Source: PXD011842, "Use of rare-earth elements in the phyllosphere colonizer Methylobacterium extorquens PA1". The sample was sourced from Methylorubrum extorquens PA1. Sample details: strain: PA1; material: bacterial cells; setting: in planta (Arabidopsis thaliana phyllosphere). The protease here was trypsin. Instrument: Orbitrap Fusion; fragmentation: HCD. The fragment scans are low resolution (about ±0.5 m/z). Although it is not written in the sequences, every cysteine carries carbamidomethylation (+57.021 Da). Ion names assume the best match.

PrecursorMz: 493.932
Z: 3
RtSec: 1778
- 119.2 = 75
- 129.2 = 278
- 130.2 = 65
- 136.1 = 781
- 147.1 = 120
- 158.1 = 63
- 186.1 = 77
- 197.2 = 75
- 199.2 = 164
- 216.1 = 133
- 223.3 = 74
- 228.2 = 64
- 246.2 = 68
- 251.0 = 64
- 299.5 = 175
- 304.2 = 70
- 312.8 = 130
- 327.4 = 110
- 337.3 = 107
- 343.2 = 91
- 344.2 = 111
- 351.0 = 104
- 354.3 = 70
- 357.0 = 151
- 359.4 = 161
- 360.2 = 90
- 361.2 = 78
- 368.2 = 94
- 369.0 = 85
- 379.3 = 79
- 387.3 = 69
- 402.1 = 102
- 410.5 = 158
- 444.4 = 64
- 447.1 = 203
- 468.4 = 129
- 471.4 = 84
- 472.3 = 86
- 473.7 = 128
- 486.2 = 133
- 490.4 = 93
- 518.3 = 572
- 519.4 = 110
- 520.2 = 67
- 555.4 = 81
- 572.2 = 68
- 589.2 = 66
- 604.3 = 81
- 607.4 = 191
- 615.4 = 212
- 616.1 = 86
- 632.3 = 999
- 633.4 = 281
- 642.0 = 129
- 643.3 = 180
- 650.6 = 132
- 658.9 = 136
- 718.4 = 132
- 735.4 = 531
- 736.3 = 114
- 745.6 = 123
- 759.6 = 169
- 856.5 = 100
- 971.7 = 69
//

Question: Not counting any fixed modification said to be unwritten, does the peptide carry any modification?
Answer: No modification to report.

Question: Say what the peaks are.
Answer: {"632.3": "y6", "136.1": "Imm-Y", "518.3": "y5", "735.4": "b6", "633.4": "y6 iso1", "129.2": "y1-H2O", "615.4": "y11²⁺ or y6-NH3", "607.4": "b5", "359.4": "b6-H2O²⁺", "745.6": "y7", "147.1": "y1", "736.3": "b6 iso1", "519.4": "y5 iso1", "368.2": "b6²⁺", "343.2": "y3-NH3", "379.3": "b3", "304.2": "b5²⁺", "246.2": "y2", "251.0": "b2", "228.2": "y2-H2O"}

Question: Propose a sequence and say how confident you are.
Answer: YSKLDQINASNVK
Probability correct: 99%

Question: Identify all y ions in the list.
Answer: y1, y2, y5, y6 and y7.

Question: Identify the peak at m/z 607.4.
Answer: That's b5 at m/z 607.4, in other words the first 5 residues (YSKLD), charge 1+.